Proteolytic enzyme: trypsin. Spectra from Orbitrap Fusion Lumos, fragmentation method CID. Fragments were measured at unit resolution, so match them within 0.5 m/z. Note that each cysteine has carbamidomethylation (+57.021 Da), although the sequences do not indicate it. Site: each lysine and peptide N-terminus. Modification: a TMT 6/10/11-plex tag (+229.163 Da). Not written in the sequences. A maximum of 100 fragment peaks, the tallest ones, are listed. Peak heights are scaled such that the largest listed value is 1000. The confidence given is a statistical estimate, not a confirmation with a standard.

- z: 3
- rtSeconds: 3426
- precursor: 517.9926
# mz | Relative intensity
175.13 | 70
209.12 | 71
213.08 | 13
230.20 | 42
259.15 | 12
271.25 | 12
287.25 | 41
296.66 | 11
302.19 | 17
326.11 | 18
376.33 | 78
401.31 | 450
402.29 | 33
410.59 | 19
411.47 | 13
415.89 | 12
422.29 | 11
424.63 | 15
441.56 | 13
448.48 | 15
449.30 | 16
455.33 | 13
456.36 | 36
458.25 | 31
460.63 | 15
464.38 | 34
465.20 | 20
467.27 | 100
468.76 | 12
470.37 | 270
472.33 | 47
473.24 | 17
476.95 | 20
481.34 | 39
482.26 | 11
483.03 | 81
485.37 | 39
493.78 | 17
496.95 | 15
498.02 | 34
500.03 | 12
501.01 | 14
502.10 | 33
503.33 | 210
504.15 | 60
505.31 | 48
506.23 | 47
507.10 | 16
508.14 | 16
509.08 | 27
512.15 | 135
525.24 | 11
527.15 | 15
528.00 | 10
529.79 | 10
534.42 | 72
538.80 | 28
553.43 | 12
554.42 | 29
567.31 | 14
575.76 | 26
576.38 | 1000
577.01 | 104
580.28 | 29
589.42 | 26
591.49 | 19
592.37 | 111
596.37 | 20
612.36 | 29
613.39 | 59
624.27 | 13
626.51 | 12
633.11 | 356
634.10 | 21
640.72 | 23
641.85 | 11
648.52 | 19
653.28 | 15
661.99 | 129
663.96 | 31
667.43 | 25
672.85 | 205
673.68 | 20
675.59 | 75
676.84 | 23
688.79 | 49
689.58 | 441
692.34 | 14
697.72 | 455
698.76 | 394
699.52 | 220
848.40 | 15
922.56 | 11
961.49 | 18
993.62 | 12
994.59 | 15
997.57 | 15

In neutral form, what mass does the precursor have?
That works out to 1550.956 Da: (m/z − 1.00728) × 3.

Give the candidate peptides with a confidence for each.
GPTPKPDLLR [0.99]

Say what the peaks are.
y1	175.13
b1	287.25
y3	401.31
y3 isotope	402.29
b3-18	467.27
b5(2+)	470.37
b3	485.37
precursor-18(3+)	512.15
y7(2+)	534.42
b7(2+)	576.38
y5	613.39
b8(2+)	633.11
b9(2+)	689.58

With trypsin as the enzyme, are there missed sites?
None were missed.

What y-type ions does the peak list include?
y1, y3, y5 and y7.

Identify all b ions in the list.
b1, b3, b5, b7, b8 and b9.